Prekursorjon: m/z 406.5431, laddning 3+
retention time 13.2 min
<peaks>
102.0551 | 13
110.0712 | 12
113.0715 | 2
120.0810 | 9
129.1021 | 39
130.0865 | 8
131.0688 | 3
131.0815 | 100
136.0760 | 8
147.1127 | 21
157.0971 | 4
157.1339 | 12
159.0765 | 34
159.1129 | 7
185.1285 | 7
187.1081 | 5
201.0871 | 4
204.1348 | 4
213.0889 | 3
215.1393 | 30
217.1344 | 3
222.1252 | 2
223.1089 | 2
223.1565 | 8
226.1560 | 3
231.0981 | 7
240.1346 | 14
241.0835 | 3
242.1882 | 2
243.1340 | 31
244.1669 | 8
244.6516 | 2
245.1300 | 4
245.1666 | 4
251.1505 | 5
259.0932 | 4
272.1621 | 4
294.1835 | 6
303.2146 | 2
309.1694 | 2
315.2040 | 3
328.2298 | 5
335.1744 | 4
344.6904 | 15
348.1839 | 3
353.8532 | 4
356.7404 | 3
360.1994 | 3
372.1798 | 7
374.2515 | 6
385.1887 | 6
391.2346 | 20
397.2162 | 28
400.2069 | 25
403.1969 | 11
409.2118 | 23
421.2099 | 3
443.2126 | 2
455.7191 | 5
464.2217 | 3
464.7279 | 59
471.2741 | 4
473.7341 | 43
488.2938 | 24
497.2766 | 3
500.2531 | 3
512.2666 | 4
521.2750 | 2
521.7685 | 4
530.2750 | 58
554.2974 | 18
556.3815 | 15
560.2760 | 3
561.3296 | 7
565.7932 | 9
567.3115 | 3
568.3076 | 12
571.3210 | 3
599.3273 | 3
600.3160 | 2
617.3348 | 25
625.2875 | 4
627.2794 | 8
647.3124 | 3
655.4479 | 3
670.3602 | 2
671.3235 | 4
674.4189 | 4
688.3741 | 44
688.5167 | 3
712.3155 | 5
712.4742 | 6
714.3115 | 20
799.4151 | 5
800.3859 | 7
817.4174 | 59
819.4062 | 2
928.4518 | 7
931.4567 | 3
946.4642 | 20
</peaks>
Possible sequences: {"SALEEAENARK": "confident"}
Modified residues: none
Elemental formula: C49H84N16O20
Theoretical neutral mass: 1216.6048 Da
Mass error: +2.2 ppm
Intensity explained: 69%
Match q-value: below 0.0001
From protein: ATP synthase subunit b (atpF, F0RHV3)
Position in protein: 48-58
Organism: Cellulophaga lytica
Measured neutral mass: 1216.607 Da
Peak identities: y1 147.1127; y2 303.2146; y3 374.2515; y4 488.2938; y4^2 244.6516; y5 617.3348; y5^2 309.1694; y6 688.3741; y6^2 344.6904; y7 817.4174; y7^2 409.2118; y8 946.4642; y8^2 473.7341; y9^2 530.2750; y9^3 353.8532; y10^2 565.7932; b2 159.0765; b3 272.1621; y1-H2O 129.1021; y1-NH3 130.0865; y5-H2O 599.3273; y5-NH3 600.3160; y6-H2O 670.3602; y7-NH3 800.3859; y7-H2O^2 400.2069; y8-H2O 928.4518; y8-H2O^2 464.7279; y9-H2O^2 521.2750; b7-H2O 712.3155; a2 131.0815; a3 244.1669; int(AL-CO) 157.1339; int(AL) 185.1285; int(EA) 201.0871; int(LE-CO) 215.1393; int(EE-CO) 231.0981; int(EE-H2O) 241.0835; int(LE) 243.1340; int(EE) 259.0932; int(LEE) 372.1798; int(ALEE) 443.2126; imm(E) 102.0551

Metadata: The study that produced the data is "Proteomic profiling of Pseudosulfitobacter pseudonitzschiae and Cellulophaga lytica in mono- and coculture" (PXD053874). The study covers Cellulophaga lytica and Pseudosulfitobacter pseudonitzschiae. Sample conditions: material: cells from agar colonies; medium: RMAR agar (1.2% agar). Proteolysis was carried out with trypsin. Measured on Orbitrap Exploris 480 (HCD).